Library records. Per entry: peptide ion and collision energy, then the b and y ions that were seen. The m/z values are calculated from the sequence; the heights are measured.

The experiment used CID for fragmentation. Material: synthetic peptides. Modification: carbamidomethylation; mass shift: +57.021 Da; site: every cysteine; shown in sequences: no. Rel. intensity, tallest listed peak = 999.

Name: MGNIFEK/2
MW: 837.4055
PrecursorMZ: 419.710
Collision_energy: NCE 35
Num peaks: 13
147.113 115 y1
189.069 92 b2
276.155 69 y2
303.112 122 b3
325.679 31 y5^2
354.190 26 y6^2
416.196 1 b4
423.224 1 y3
536.308 95 y4
563.265 25 b5
650.351 398 y5
692.307 74 b6
707.372 999 y6

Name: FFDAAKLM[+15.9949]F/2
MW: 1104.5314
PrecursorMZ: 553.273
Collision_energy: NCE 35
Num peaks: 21
166.086 25 y1
295.144 313 b2
313.122 45 y2
313.173 45 y5^2
348.691 1 y6^2
397.216 6 b7^2
406.205 10 y7^2
410.171 233 b3
426.206 56 y3
470.733 238 b8^2
479.739 36 y8^2
481.208 102 b4
552.245 1 b5
554.301 1 y4
625.338 262 y5
680.340 25 b6
696.375 213 y6
793.424 63 b7
811.402 999 y7
940.460 126 b8
958.470 34 y8

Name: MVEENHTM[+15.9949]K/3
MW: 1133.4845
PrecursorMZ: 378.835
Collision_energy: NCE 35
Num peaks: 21
147.113 16 y1
198.102 1 y3^2
231.116 123 b2
266.631 9 y4^2
294.148 5 y2
323.652 54 y5^2
360.159 15 b3
370.655 24 b6^2
388.174 12 y6^2
395.196 15 y3
421.179 15 b7^2
452.695 889 y7^2
489.201 13 b4
494.697 95 b8^2
502.229 999 y8^2
532.255 3 y4
603.244 1 b5
646.298 7 y5
740.303 3 b6
775.340 4 y6
904.383 1 y7

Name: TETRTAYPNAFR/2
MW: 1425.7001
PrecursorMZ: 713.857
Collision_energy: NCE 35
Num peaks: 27
231.098 8 b2
322.187 7 y2
332.145 2 b3
384.195 2 y6^2
393.224 12 y3
412.201 1 b7^2
470.238 6 y8^2
488.246 26 b4
507.267 7 y4
517.749 8 b9^2
548.288 8 y9^2
553.267 14 b10^2
589.294 31 b5
598.812 999 y10^2
604.320 122 y5
626.801 6 b11^2
660.331 29 b6
663.333 6 y11^2
767.383 68 y6
823.394 85 b7
838.421 60 y7
920.447 1 b8
939.468 109 y8
1034.490 20 b9
1095.569 1 y9
1105.527 28 b10
1252.596 44 b11

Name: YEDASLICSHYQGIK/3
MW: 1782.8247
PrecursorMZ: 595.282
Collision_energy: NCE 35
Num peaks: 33
223.142 1 y4^2
260.197 2 y2
293.113 150 b2
317.218 12 y3
373.203 5 y6^2
408.140 47 b3
416.719 3 y7^2
445.277 6 y4
479.177 22 b4
496.735 33 y8^2
553.277 77 y9^2
566.209 19 b5
608.340 10 y5
609.819 60 y10^2
653.335 136 y11^2
679.293 14 b6
688.853 178 y12^2
734.314 2 b12^2
745.399 16 y6
746.367 999 y13^2
762.825 36 b13^2
792.377 11 b7
810.888 220 y14^2
819.367 6 b14^2
832.431 19 y7
952.408 2 b8
992.462 33 y8
1039.440 1 b9
1105.546 8 y9
1176.499 2 b10
1218.630 1 y10
1305.662 1 y11
1524.642 1 b13

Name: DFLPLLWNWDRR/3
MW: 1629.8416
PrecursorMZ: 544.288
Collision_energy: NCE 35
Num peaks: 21
166.114 4 y2^2
175.119 10 y1
263.103 181 b2
331.220 19 y2
373.688 3 y5^2
376.187 118 b3
446.247 1 y3
466.728 15 y6^2
473.239 8 b4
523.270 13 y7^2
579.812 8 y8^2
586.324 2 b5
628.338 999 y9^2
684.880 576 y10^2
699.408 5 b6
728.872 1 b11^2
758.415 3 y11^2
885.487 1 b7
932.449 1 y6
999.530 1 b8
1300.636 1 b10

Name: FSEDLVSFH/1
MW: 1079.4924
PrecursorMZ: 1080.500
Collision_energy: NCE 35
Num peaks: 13
303.145 40 y2
364.150 160 b3
390.177 999 y3
479.177 270 b4
489.246 435 y4
592.261 184 b5
602.330 730 y5
691.330 315 b6
717.357 366 y6
778.362 293 b7
846.399 186 y7
925.430 665 b8
933.431 73 y8

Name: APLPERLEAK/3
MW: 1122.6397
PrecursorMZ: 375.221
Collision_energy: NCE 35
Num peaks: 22
147.113 8 y1
169.097 109 b2
218.150 127 y2
230.642 1 y4^2
282.181 73 b3
308.692 14 y5^2
332.692 2 b6^2
347.193 3 y3
379.234 1 b4
389.235 4 b7^2
421.740 697 y7^2
453.756 168 b8^2
460.277 2 y4
478.282 999 y8^2
489.274 10 b9^2
508.277 2 b5
526.809 668 y9^2
616.378 2 y5
664.378 1 b6
745.420 1 y6
842.473 7 y7
906.504 1 b8

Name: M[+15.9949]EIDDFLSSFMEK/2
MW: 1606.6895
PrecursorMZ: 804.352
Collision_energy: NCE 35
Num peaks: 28
276.155 40 y2
277.085 110 b2
390.169 342 b3
407.196 95 y3
421.210 3 y7^2
494.744 7 y8^2
505.196 126 b4
552.258 4 y9^2
554.264 176 y4
609.771 11 y10^2
620.223 204 b5
641.296 331 y5
666.313 23 y11^2
728.328 999 y6
730.834 34 y12^2
767.292 247 b6
841.412 496 y7
880.376 288 b7
967.408 134 b8
988.481 407 y8
1054.440 40 b9
1103.508 308 y9
1201.508 82 b10
1218.535 982 y10
1331.619 462 y11
1332.549 272 b11
1460.661 17 y12
1461.591 89 b12

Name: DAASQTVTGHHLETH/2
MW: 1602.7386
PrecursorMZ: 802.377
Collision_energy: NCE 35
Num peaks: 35
257.124 117 y2
258.108 41 b3
345.140 28 b4
386.167 94 y3
415.699 5 y7^2
466.223 14 y8^2
473.199 30 b5
499.251 154 y4
515.757 10 y9^2
553.255 18 b11^2
566.281 41 y10^2
574.247 103 b6
609.797 25 b12^2
630.310 48 y11^2
636.310 286 y5
673.826 326 y12^2
674.318 268 b13^2
709.345 267 y13^2
724.842 300 b14^2
744.863 367 y14^2
773.369 214 y6
774.363 122 b8
830.390 466 y7
831.384 125 b9
931.438 999 y8
968.443 243 b10
1030.506 355 y9
1105.502 195 b11
1131.554 421 y10
1218.586 268 b12
1259.613 25 y11
1346.645 49 y12
1347.629 429 b13
1417.682 5 y13
1448.676 205 b14

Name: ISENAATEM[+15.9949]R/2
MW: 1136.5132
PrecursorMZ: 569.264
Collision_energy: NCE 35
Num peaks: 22
175.119 44 y1
201.123 47 b2
312.145 74 y5^2
322.154 133 y2
330.166 25 b3
347.663 18 y6^2
404.685 12 y7^2
444.209 63 b4
451.197 246 y3
469.206 162 y8^2
512.722 190 y9^2
515.246 222 b5
552.245 999 y4
586.283 112 b6
623.282 593 y5
687.331 29 b7
694.319 194 y6
808.362 249 y7
816.373 33 b8
937.404 180 y8
963.409 48 b9
1024.436 110 y9

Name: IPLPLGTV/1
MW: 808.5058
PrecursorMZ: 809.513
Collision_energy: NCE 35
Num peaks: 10
276.155 10 y3
324.228 51 b3
389.239 7 y4
421.281 63 b4
486.292 999 y5
534.365 101 b5
591.386 83 b6
599.376 165 y6
692.434 113 b7
696.429 137 y7

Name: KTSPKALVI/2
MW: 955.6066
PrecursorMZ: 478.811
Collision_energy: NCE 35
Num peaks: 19
230.150 123 b2
231.170 159 y2
272.197 10 y5^2
307.187 9 b6^2
317.182 195 b3
344.254 23 y3
363.729 56 b7^2
364.239 56 y7^2
413.263 999 b8^2
414.235 42 b4
415.292 28 y4
542.330 110 b5
543.386 45 y5
613.367 53 b6
640.439 162 y6
726.451 285 b7
727.471 408 y7
825.519 233 b8
828.519 722 y8

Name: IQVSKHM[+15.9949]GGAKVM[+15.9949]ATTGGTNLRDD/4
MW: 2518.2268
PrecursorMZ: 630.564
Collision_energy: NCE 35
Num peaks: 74
203.090 2 y3^2
231.806 3 b6^3
242.150 161 b2
249.072 7 y2
259.632 1 y4^2
299.825 3 b8^3
316.654 7 y5^2
318.832 2 b9^3
341.218 35 b3
342.511 9 b10^3
347.206 6 b6^2
367.177 7 y6^2
385.210 14 b11^3
395.688 6 y7^2
405.173 31 y3
418.233 7 b12^3
420.723 26 b7^2
424.199 18 y8^2
428.250 9 b4
449.234 8 b8^2
467.244 7 b13^3
474.723 35 y9^2
477.745 10 b9^2
490.923 25 b14^3
513.263 25 b10^2
518.257 111 y4
522.591 16 y15^3
524.606 91 b15^3
541.598 21 y16^3
556.345 45 b5
558.289 45 b16^3
577.296 54 b17^3
577.311 54 b11^2
596.303 19 b18^3
609.617 18 y18^3
634.283 16 y12^2
655.304 71 y19^3
668.000 30 b20^3
693.404 18 b6
698.002 30 y20^3
700.363 27 b13^2
705.694 58 b21^3
733.348 118 y6
735.881 38 b14^2
760.035 999 y22^3
783.383 12 y15^2
786.405 106 b15^2
790.369 76 y7
796.070 24 b23^3
802.721 170 y23^3
811.894 25 y16^2
836.929 31 b16^2
840.404 89 y17^2
840.440 89 b7
847.390 171 y8
865.440 32 b17^2
893.951 19 b18^2
897.461 8 b8
944.474 9 b19^2
948.438 102 y9
954.483 3 b9
982.452 64 y19^2
1001.496 14 b20^2
1025.520 2 b10
1046.499 1 y20^2
1049.486 16 y10
1090.015 4 y21^2
1120.523 12 y11
1139.549 2 y22^2
1153.615 1 b11
1203.579 1 y23^2
1267.558 2 y12
1366.627 2 y13
1470.756 1 b14